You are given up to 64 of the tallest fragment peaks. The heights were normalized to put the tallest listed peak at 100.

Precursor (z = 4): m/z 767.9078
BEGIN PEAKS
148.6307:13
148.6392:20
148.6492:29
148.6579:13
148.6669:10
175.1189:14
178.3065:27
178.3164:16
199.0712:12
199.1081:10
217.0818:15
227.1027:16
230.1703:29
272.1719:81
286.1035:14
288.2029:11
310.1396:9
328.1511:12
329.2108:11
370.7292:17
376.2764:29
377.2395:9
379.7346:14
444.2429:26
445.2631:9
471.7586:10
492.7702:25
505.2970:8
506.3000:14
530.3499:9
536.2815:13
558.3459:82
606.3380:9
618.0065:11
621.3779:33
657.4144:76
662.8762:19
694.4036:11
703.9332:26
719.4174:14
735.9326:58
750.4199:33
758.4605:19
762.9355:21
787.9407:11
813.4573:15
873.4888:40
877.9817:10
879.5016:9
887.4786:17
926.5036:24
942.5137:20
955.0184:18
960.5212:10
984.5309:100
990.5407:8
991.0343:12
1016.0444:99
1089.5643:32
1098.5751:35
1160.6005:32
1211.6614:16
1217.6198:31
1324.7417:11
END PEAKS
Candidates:
* (tmt)-SAGIVTDSEAGPETSLLLNPHEGSTK(tmt) (very high)
Mods: a TMT 6/10/11-plex tag on the N-terminus and a TMT 6/10/11-plex tag on K26 | Molecular formula: C126[13C]8H220N32[15N]2O47 | Theoretical neutral mass: 3067.6079 Da | Mass error: -1.9 ppm | Matched intensity: 63% | Backbone bonds with an ion: 21 of 25 | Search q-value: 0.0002 | Neutral mass: 3067.602 Da | Order not fixed by the main ion series: S1-G3, G23-T25
Matched peaks:
mz,ion
199.0712,TD-H2O internal
199.1081,PE-CO internal
217.0818,TD internal
227.1027,PE internal
230.1703,tag ion
310.1396,PET-H2O internal
328.1511,PET internal
376.2764,y1
444.2429,y6 2+
445.2631,b3
492.7702,y7 2+
530.3499,a4
558.3459,b4
606.3380,y9 2+
618.0065,y15 3+
621.3779,y4
657.4144,b5
662.8762,y10 2+
719.4174,y11 2+
750.4199,y5
758.4605,b6
762.9355,y12 2+
813.4573,y13 2+
873.4888,b7
877.9817,y14 2+
887.4786,y6
926.5036,y15 2+
942.5137,b8-H2O
955.0184,y16 2+
960.5212,b8
984.5309,y7
990.5407,y17 2+
991.0343,y17 2+ M+1
1089.5643,b9
1098.5751,y8
1160.6005,b10
1211.6614,y9
1217.6198,b11
1324.7417,y10

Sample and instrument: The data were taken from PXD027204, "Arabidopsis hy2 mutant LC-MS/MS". Material from Arabidopsis thaliana was analysed. Recorded for this sample: strain: Col-4; material: seedlings; genotype: wild type; medium: half-strength Murashige and Skoog, 1% sucrose, agar; fraction: 5. Digestion of the proteins employed trypsin. Setup: Orbitrap Fusion Lumos, HCD.